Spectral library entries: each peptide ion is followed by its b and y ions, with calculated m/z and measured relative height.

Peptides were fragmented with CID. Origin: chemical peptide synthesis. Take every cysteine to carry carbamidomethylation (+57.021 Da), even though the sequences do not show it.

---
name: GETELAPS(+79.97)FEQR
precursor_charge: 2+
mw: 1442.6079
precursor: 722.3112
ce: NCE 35
ms2:
  288.119: 2  # b3
  303.178: 2  # y2
  417.162: 3  # b4
  422.173: 1  # y6++
  432.220: 3  # y3
  457.692: 1  # y7++
  530.246: 16  # b5
  578.755: 1  # y9++
  579.289: 4  # y4
  601.283: 59  # b6
  629.279: 12  # y10++
  693.800: 5  # y11++
  698.336: 2  # b7
  746.287: 14  # y5
  843.340: 100  # y6
  914.377: 32  # y7
  1027.461: 8  # y8
  1156.503: 1  # y9
  1269.504: 2  # b11

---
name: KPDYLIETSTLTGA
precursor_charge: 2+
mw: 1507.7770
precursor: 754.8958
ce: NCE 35
ms2:
  248.124: 13  # y3
  361.208: 7  # y4
  462.256: 7  # y5
  480.755: 3  # b8++
  504.245: 13  # b4
  549.288: 13  # y6
  574.795: 7  # b10++
  617.329: 27  # b5
  631.337: 17  # b11++
  650.336: 23  # y7
  681.861: 87  # b12++
  710.372: 100  # b13++
  730.413: 77  # b6
  779.378: 30  # y8
  859.456: 33  # b7
  892.462: 17  # y9
  960.504: 27  # b8
  1005.546: 7  # y10
  1047.536: 17  # b9
  1148.583: 13  # b10
  1168.610: 3  # y11
  1261.667: 63  # b11
  1362.715: 3  # b12

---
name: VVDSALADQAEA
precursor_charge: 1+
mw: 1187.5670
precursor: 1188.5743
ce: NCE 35
ms2:
  401.203: 2  # b4
  472.240: 2  # b5
  585.324: 6  # b6
  604.257: 7  # y6
  656.361: 15  # b7
  717.341: 5  # y7
  771.388: 19  # b8
  788.378: 2  # y8
  875.411: 2  # y9
  899.447: 39  # b9
  970.484: 100  # b10
  990.437: 6  # y10
  1099.527: 91  # b11

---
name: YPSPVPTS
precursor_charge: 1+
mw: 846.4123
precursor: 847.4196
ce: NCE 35
ms2:
  261.123: 1  # b2
  304.150: 56  # y3
  348.155: 8  # b3
  403.219: 1  # y4
  445.208: 3  # b4
  500.271: 31  # y5
  544.277: 100  # b5
  587.304: 15  # y6
  641.329: 1  # b6
  684.356: 8  # y7
  742.377: 16  # b7

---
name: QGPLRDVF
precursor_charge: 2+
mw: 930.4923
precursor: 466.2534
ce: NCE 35
ms2:
  166.086: 77  # y1
  186.087: 6  # b2
  265.155: 27  # y2
  268.645: 3  # y4++
  276.666: 5  # b5++
  283.140: 3  # b3
  325.187: 35  # y5++
  334.180: 10  # b6++
  373.713: 31  # y6++
  380.182: 10  # y3
  383.714: 100  # b7++
  402.224: 6  # y7++
  536.283: 29  # y4
  552.325: 5  # b5
  649.367: 3  # y5
  667.352: 26  # b6
  746.420: 21  # y6
  766.421: 24  # b7
  803.441: 3  # y7